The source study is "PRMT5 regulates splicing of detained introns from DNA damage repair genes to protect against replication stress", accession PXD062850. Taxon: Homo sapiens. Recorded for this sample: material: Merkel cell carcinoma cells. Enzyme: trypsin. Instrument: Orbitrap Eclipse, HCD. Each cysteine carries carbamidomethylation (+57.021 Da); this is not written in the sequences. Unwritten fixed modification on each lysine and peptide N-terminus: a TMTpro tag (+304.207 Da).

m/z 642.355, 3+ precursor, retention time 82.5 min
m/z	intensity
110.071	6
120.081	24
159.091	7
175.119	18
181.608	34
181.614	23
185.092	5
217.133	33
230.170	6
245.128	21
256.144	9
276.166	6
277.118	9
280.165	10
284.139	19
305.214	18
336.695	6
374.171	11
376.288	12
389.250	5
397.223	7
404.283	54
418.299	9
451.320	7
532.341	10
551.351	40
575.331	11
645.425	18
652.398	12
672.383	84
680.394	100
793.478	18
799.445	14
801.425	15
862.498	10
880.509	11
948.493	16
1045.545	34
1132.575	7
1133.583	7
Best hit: VFEISPFEPWITR
Confidence: 0.99
Formula: C87[13C]7H138N18[15N]2O23; Calculated monoisotopic mass: 1924.0419 Da; Intensity explained: 82%; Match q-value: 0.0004; Protein match: NADH dehydrogenase [ubiquinone] 1 alpha subcomplex subunit 9, mitochondrial (NDUFA9, Q16795); Location: 304-316; Measured neutral mass: 1924.043 Da
Peak annotations:
175.119: y1
276.166: y2
389.250: y3
575.331: y4
672.383: y5
336.695: y5(2+)
801.425: y6
948.493: y7
1045.545: y8
1132.575: y9
404.283: b1
551.351: b2
680.394: b3
793.478: b4
880.509: b5
862.498: b5-H2O
376.288: a1
652.398: a3
185.092: SP internal
217.133: PF-CO internal
245.128: PF internal
256.144: PW-CO internal
277.118: FE internal
284.139: PW internal
374.171: PFE internal
397.223: PWI internal
120.081: imm F
159.091: imm W
305.214: whole tag
1133.583: y9 13C